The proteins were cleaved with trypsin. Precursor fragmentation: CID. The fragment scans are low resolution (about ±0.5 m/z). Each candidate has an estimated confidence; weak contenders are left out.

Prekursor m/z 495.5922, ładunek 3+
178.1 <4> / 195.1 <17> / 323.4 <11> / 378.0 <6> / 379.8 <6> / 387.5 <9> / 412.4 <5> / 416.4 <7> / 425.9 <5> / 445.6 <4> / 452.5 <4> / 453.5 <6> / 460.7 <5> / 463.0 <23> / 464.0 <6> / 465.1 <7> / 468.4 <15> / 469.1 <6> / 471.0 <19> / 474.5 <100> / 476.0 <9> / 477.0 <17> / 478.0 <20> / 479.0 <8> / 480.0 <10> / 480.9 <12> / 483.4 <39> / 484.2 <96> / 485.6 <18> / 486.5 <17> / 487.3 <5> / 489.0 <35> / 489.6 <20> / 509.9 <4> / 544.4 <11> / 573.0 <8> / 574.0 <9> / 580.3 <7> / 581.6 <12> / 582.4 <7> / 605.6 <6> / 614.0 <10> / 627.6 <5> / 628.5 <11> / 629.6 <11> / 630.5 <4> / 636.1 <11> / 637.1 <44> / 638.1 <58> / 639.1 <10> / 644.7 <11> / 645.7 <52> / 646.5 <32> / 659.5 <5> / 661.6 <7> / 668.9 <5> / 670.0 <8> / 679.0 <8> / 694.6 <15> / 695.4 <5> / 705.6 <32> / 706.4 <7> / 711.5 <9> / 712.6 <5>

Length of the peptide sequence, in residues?
A total of 12 residues.

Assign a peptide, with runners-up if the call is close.
GHQQEM(ox)LTQIRK
P(correct): 99%

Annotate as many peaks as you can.
416.4 → y3
544.4 → y4
645.7 → y5
379.8 → y6^2
453.5 → y7^2
477.0 → y11^3
195.1 → b2
580.3 → b5
670.0 → b11^2
628.5 → y5-17
323.4 → b3 or y5^2

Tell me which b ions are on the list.
b2, b5 and b11.